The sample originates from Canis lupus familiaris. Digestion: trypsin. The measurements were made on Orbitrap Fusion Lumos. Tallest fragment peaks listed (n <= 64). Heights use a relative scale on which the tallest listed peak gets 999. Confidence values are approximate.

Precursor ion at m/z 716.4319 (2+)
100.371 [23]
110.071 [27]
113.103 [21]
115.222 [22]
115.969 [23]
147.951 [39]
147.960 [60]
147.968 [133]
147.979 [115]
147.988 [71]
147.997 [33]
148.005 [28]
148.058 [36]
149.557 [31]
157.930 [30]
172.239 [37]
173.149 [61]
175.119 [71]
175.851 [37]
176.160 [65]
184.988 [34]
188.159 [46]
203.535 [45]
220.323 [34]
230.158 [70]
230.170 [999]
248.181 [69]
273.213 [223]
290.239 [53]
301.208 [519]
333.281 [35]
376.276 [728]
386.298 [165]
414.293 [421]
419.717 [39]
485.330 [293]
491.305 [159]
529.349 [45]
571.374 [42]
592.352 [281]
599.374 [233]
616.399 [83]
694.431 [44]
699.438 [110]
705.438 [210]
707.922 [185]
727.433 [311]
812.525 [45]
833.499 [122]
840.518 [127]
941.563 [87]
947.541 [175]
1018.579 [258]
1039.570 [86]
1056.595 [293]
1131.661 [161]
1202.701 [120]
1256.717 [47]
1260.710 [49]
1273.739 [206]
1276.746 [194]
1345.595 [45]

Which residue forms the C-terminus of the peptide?
K, lysine.

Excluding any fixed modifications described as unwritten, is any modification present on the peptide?
Yes. Modification entry: a TMT 6/10/11-plex tag on the N-terminus and a TMT 6/10/11-plex tag on K9.

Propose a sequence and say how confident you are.
1) [TMT6plex]-ALANQLTDK[TMT6plex] - very strong, 99%

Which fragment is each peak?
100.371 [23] unknown
110.071 [27] unknown
113.103 [21] unknown
115.222 [22] unknown
115.969 [23] unknown
147.951 [39] unknown
147.960 [60] unknown
147.968 [133] unknown
147.979 [115] unknown
147.988 [71] unknown
147.997 [33] unknown
148.005 [28] unknown
148.058 [36] unknown
149.557 [31] unknown
157.930 [30] unknown
172.239 [37] unknown
173.149 [61] unknown
175.119 [71] unknown
175.851 [37] unknown
176.160 [65] unknown
184.988 [34] unknown
188.159 [46] unknown
203.535 [45] unknown
220.323 [34] unknown
230.158 [70] unknown
230.170 [999] tag ion
248.181 [69] unknown
273.213 [223] a1
290.239 [53] unknown
301.208 [519] b1
333.281 [35] unknown
376.276 [728] y1
386.298 [165] a2
414.293 [421] b2
419.717 [39] unknown
485.330 [293] b3
491.305 [159] y2
529.349 [45] unknown
571.374 [42] unknown
592.352 [281] y3
599.374 [233] b4
616.399 [83] unknown
694.431 [44] unknown
699.438 [110] a5
705.438 [210] y4
707.922 [185] precursor-NH3++
727.433 [311] b5
812.525 [45] a6
833.499 [122] y5
840.518 [127] b6
941.563 [87] b7
947.541 [175] y6
1018.579 [258] y7
1039.570 [86] b8-NH3
1056.595 [293] b8
1131.661 [161] y8
1202.701 [120] unknown
1256.717 [47] unknown
1260.710 [49] unknown
1273.739 [206] unknown
1276.746 [194] unknown
1345.595 [45] unknown

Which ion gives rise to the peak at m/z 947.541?
The peak at m/z 947.541 is assigned to y6, which represents the last 6 residues (NQLTDK), charge 1+.